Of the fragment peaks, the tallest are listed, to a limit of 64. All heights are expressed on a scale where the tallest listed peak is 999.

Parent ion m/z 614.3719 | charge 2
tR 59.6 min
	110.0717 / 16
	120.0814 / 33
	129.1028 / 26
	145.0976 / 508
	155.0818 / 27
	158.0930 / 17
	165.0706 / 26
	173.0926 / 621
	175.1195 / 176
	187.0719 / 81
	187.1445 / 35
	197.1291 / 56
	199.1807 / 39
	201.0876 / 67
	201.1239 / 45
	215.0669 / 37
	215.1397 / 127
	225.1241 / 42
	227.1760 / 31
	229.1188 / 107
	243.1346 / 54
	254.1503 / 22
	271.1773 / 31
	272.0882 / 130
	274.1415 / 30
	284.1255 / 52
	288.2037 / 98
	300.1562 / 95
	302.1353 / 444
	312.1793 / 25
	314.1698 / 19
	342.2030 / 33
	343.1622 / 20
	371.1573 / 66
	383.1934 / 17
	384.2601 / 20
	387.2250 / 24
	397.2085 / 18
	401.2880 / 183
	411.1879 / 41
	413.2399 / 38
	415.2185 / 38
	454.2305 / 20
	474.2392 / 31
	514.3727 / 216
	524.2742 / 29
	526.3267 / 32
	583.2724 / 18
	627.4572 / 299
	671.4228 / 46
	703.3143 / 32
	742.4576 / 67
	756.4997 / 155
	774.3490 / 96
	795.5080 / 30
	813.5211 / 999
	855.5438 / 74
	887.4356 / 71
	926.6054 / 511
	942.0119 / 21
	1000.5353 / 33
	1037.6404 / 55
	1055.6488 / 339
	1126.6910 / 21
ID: TAELGELLLLR, 99%
Precursor error: +4.7 ppm; Explained intensity: 81%; Cleavages seen: 10 of 10; Protein match: Hydroperoxide isomerase ALOXE3 (ALOXE3, Q9BYJ1); Position in protein: 58-68; Neutral mass: 1226.729 Da; Residues the ladder does not order: none
Annotated peaks:
ion	m/z
y7	813.5211
b2	173.0926
y8	926.6054
a2	145.0976
b3	302.1353
y9	1055.6488
y5	627.4572
y4	514.3727
y3	401.2880
y1	175.1195
y6	756.4997
int(EL-CO)	215.1397
y2	288.2037
int(ELG)	300.1562
int(GE)	187.0719
int(AE)	201.0876
y9-H2O	1037.6404
int(EL)	243.1346
b3-H2O	284.1255
int(EL-H2O)	225.1241
int(LL-CO)	199.1807
int(LGEL)	413.2399
b4	415.2185
y2-NH3	271.1773
int(LL)	227.1760
y7-H2O	795.5080
a3	274.1415
b2-H2O	155.0818
a4	387.2250
y10	1126.6910
b5-H2O	454.2305
y3-NH3	384.2601
int(AEL)	314.1698
b4-H2O	397.2085
b6-H2O	583.2724
y1-NH3	158.0930

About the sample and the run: Organism: Homo sapiens. MS/MS fragmentation: HCD.